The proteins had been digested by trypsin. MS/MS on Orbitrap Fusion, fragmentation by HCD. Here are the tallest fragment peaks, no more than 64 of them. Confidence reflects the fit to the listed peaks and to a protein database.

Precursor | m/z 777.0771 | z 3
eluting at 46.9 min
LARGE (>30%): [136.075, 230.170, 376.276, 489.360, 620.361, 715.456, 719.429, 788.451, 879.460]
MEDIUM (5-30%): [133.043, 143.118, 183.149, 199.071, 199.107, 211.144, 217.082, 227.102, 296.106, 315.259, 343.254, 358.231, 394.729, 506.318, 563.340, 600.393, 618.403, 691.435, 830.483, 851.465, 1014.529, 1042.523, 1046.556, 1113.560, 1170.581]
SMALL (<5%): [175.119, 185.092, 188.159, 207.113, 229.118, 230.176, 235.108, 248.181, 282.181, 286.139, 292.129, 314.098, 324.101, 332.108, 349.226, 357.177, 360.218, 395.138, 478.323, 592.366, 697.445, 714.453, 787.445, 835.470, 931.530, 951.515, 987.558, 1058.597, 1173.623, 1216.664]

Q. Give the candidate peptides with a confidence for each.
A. (+229.16)-LYGGVC(+57.02)YAGIDTDPELK(+229.16), 0.99

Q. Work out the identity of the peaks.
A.
y1	376.276
y2	489.360
y3	618.403
y4	715.456
y4 2+	358.231
y5	830.483
y6	931.530
y7	1046.556
y9	1216.664
b1	343.254
b2	506.318
b3	563.340
b4	620.361
b5	719.429
b6	879.460
b7	1042.523
b8	1113.560
b9	1170.581
y3-H2O	600.393
y4-H2O	697.445
y4-H2O 2+	349.226
a1	315.259
a2	478.323
a4	592.366
a5	691.435
a6	851.465
a7	1014.529
DT-H2O internal	199.071
PE-CO internal	199.107
YA-CO internal	207.113
DT internal	217.082
PE internal	227.102
ID internal	229.118
YA internal	235.108
GID internal	286.139
YAG internal	292.129
C(+57.02)Y-CO internal	296.106
DTD-H2O internal	314.098
C(+57.02)Y internal	324.101
DTD internal	332.108
AGID internal	357.177
C(+57.02)YA internal	395.138
imm. C(cam)	133.043
imm. Y	136.075
cleaved tag	230.170

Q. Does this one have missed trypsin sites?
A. No missed sites.